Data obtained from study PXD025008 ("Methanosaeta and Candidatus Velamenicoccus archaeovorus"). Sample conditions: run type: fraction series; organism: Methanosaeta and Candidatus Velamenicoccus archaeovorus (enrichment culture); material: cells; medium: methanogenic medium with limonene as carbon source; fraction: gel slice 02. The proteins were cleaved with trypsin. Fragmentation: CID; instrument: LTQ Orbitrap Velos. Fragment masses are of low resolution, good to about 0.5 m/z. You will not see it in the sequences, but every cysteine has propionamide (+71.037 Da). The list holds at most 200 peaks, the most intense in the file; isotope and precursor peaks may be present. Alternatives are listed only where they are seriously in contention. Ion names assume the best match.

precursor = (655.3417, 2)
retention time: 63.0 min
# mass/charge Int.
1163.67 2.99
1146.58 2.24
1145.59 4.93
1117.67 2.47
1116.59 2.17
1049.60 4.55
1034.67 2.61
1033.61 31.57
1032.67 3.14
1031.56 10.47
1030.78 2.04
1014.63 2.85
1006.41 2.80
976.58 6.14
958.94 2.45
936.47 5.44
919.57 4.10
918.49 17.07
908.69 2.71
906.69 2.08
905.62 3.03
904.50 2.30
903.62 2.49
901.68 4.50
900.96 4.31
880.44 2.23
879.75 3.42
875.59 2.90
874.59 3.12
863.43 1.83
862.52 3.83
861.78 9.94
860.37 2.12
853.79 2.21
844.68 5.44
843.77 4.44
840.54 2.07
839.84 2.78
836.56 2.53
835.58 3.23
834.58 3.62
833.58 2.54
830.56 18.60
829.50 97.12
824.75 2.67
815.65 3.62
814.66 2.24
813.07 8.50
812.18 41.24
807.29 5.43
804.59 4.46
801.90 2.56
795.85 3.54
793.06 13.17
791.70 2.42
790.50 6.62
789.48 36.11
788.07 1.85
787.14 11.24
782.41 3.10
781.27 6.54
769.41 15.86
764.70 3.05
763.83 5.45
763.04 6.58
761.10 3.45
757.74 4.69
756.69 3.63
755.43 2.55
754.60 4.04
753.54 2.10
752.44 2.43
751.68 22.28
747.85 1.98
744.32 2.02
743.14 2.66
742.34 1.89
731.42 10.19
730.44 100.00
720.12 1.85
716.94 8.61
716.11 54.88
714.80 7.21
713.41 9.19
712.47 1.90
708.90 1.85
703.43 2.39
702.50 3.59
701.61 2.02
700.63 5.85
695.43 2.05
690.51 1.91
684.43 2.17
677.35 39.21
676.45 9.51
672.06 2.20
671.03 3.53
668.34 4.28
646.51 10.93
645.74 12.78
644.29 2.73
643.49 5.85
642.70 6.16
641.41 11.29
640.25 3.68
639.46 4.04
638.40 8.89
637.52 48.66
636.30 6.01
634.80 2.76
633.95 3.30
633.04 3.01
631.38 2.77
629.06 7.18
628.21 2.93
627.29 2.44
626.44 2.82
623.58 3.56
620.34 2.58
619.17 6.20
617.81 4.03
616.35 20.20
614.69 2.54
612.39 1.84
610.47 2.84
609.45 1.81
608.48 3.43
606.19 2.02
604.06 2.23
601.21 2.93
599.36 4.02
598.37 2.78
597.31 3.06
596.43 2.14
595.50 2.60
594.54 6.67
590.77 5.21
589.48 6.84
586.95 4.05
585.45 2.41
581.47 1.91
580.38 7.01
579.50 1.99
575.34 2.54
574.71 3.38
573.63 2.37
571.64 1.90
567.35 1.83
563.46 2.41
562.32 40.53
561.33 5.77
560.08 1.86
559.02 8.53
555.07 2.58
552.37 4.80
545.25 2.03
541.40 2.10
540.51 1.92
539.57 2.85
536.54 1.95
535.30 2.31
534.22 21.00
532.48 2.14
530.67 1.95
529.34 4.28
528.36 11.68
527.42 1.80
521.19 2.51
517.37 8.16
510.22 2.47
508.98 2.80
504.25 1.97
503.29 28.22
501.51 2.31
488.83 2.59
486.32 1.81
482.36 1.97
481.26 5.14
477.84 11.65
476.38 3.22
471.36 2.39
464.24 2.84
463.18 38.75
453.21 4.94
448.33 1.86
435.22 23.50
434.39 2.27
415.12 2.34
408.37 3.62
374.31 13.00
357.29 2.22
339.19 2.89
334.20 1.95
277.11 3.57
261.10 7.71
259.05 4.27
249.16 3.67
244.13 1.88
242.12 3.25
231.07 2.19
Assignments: 249.16 -> a2 | 261.10 -> y2 | 277.11 -> b2 | 374.31 -> y3 | 453.21 -> a4 | 463.18 -> b4-H2O | 464.24 -> b4-H2O M+1 | 481.26 -> b4 | 482.36 -> b4 M+1 | 503.29 -> y4 | 504.25 -> y4 M+1 | 517.37 -> y9^2 | 562.32 -> b5-H2O | 563.46 -> b5-H2O M+1 | 580.38 -> b5 | 581.47 -> b5 M+1 | 616.35 -> y5 | 677.35 -> b6-NH3 | 713.41 -> y6-NH3 | 730.44 -> y6 | 731.42 -> y6 M+1 | 789.48 -> b7-H2O | 790.50 -> b7-H2O M+1 | 829.50 -> y7 | 830.56 -> y7 M+1 | 918.49 -> b8-H2O | 919.57 -> b8-H2O M+1 | 936.47 -> b8 | 976.58 -> y8 | 1031.56 -> b9-H2O | 1032.67 -> b9-H2O M+1 | 1033.61 -> y9 | 1034.67 -> y9 M+1 | 1049.60 -> b9 | 1145.59 -> b10-H2O
Hits:
* EFGFVNLELNK [firm]
Formula: C61H92N14O18; Theoretical neutral mass: 1308.6714 Da; Precursor mass error: -1.9 ppm; Intensity explained: 42%; Stretches of unproven order: E1-F2, N10-K11